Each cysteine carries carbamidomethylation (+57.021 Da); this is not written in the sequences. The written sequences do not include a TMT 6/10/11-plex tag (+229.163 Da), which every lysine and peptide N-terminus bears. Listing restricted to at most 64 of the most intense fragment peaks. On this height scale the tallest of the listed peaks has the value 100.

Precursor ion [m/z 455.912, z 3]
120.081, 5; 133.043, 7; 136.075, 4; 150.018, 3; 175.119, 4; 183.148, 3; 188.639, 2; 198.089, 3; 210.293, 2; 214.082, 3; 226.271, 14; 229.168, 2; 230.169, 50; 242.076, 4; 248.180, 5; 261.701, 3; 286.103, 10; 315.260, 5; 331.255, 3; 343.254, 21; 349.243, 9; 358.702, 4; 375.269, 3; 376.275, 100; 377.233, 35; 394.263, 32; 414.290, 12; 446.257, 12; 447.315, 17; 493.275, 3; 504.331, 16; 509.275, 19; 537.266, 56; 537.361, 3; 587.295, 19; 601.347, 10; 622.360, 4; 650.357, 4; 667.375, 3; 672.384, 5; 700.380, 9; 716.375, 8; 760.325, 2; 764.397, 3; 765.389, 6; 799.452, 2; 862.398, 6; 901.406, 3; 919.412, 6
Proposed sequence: FCLDN(-nh3)GAK, 0.90
Elemental formula: C55[13C]8H98N12[15N]2O17S; Share of listed intensity explained: 64%; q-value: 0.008; Taxon: Homo sapiens; Measured neutral mass: 1364.714 Da
Identified fragments: 120.081 F immonium, 133.043 C(cam) immonium, 188.639 y1++, 230.169 whole tag, 349.243 a1+, 376.275 y1+, 377.233 b1+, 447.315 y2+, 504.331 y3+, 509.275 a2+, 537.266 b2+, 601.347 y4+, 622.360 a3+, 650.357 b3+, 716.375 y5+, 765.389 b4+, 862.398 b5+, 901.406 b6-H2O+, 919.412 b6+

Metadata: The sample comes from Homo sapiens. Experimental condition: strain: SaOS-2; material: osteosarcoma cells; tmt mix: MST4 overexpression and empty vector control, three replicates each. Protein cleavage by trypsin. Acquired on Orbitrap Fusion with HCD.